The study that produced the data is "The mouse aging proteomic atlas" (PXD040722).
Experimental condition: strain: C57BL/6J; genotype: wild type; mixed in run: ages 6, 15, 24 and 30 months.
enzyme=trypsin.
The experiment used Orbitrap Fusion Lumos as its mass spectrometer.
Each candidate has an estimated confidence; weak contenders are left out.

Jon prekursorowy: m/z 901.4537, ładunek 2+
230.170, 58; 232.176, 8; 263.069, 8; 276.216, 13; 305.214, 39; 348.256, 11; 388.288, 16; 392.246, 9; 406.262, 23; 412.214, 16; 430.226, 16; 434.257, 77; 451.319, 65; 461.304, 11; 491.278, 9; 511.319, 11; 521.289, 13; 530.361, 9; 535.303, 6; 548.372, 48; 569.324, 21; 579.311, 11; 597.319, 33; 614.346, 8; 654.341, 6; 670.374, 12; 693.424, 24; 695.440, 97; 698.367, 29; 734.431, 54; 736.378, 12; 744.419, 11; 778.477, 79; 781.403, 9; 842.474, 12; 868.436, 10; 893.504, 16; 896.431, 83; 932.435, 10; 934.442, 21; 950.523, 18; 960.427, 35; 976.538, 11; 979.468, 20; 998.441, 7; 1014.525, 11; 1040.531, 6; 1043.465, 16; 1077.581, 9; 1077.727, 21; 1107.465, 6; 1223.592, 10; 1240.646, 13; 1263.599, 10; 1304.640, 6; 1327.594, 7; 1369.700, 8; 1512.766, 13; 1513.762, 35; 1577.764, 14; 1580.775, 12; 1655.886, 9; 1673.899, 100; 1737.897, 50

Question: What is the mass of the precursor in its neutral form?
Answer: Taking the proton mass 1.00728 off the m/z and then multiplying by 2 gives 1800.893 Da.

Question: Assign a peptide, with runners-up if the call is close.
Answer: {"(tmtpro)-EYTM(ox)DM(ox)PFK(tmtpro)": "90%", "(tmtpro)-EYTM(ox)DM(ox)FPK(tmtpro)": "10%"}

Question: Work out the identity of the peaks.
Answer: 695.440 -> y(3), 896.431 -> b(5)-CH4SO, 778.477 -> y(4)-CH4SO, 434.257 -> b(1), 451.319 -> y(1), 305.214 -> cleaved tag, 960.427 -> b(5), 597.319 -> b(2), 698.367 -> b(3), 406.262 -> a(1), 569.324 -> a(2), 1043.465 -> b(6)-CH4SO, 893.504 -> y(5)-CH4SO, 670.374 -> a(3), 842.474 -> y(4), 579.311 -> b(2)-H2O, 932.435 -> a(5), 781.403 -> b(4)-CH4SO, 1040.531 -> y(6)-CH4SO, 1107.465 -> b(6)

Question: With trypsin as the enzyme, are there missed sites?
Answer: There are none.

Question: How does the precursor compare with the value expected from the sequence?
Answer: From the calculated m/z, 901.4534, an error of +0.3 ppm follows.

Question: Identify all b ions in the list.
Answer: b1, b2, b3, b5 and b6.

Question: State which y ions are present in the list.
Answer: y1, y3 and y4.